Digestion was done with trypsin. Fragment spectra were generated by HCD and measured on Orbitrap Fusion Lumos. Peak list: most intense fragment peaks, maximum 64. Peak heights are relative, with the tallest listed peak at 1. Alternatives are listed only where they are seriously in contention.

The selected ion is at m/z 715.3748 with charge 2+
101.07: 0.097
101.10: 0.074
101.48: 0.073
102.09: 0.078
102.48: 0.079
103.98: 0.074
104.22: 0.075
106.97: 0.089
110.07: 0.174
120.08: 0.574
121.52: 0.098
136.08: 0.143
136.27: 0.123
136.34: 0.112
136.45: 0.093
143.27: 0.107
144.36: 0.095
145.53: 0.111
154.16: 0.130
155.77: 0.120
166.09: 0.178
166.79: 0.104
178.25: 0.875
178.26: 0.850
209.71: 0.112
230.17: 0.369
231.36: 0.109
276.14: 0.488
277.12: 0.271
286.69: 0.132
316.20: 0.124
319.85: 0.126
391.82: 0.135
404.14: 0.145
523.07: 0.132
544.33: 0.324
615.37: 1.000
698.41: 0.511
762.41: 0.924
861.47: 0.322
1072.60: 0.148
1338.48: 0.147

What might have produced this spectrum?
[+229.1629]-QSVAM[+15.9949]VFQQF
Reliability: 99%

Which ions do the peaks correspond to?
  166.09 y1
  544.33 b3
  615.37 b4
  762.41 b5
  861.47 b6
  276.14 y2-H2O
  277.12 y2-NH3
  698.41 b5-CH4SO
  1072.60 b8-CH4SO
  120.08 immonium F
  230.17 tag ion

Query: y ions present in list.
y1.

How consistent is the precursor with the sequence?
The computed m/z is 715.3710; the error is therefore +5.3 ppm.

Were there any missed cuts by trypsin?
None.

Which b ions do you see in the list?
b3, b4, b5 and b6.